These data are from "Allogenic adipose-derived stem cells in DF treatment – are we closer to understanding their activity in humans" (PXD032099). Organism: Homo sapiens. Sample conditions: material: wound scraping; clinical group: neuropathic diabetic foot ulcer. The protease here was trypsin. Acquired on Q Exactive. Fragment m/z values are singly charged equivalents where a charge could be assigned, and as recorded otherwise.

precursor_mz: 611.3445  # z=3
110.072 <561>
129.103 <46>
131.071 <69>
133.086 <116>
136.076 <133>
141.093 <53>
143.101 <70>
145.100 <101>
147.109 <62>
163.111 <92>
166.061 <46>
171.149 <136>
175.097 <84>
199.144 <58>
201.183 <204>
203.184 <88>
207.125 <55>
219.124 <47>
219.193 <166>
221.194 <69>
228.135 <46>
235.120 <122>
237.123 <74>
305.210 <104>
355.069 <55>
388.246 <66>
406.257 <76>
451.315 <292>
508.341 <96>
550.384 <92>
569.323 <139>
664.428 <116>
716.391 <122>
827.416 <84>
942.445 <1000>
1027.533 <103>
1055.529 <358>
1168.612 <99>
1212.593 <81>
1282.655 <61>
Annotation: y1 451.315, y2 550.384, y3 664.428, b6 827.416, b7 942.445, b8 1055.529, b9 1168.612, b10 1282.655, a8 1027.533, internal LN 228.135, imm. H 110.072, imm. Y 136.076
Best candidate: HLREYQDLLNVK(itraq8)
Assignment confidence: 99%
Modifications: an iTRAQ 8-plex tag on K12
Molecular formula: C75[13C]7H134N23[15N]O23
Precursor error: -7.8 ppm
Backbone bonds with an ion: 6 of 11
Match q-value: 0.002
Measured neutral mass: 1831.012 Da